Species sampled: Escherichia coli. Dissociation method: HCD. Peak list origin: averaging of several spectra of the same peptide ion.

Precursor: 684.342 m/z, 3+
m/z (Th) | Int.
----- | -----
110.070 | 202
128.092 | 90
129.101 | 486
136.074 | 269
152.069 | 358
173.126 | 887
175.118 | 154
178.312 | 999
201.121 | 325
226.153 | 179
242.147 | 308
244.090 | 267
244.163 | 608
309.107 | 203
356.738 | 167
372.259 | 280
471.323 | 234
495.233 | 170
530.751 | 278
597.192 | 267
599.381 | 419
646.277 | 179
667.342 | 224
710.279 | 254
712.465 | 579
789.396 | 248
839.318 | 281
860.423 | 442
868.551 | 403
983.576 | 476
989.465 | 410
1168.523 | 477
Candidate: M(ox)N(deam)GYNIETQDGVIQVKPK - 90%; else M(ox)NGYN(deam)IETQDGVIQVKPK - 10%
Same sequence; the site is what is uncertain.
Modified residues: oxidation on M1 and deamidation on N2
Chemical formula: C88H143N23O31S
Intensity explained: 46%
Protein: Outer membrane usher protein FimD (fimD, P30130)
Organism: Escherichia coli
Stretches of unproven order: M1-N5, T8-Q9, G11-V12, P17-K18
Peak identities, taking the likeliest candidate: 129.101 [y1-H2O] | 136.074 [imm(Y)] | 226.153 [y2-H2O] | 244.163 [y2] | 356.738 [y6²⁺] | 372.259 [y3] | 471.323 [y4] | 597.192 [b5] | 599.381 [y5] | 646.277 [b6-CH4SO] | 710.279 [b6] | 712.465 [y6] | 839.318 [b7] | 868.551 [y8] | 983.576 [y9]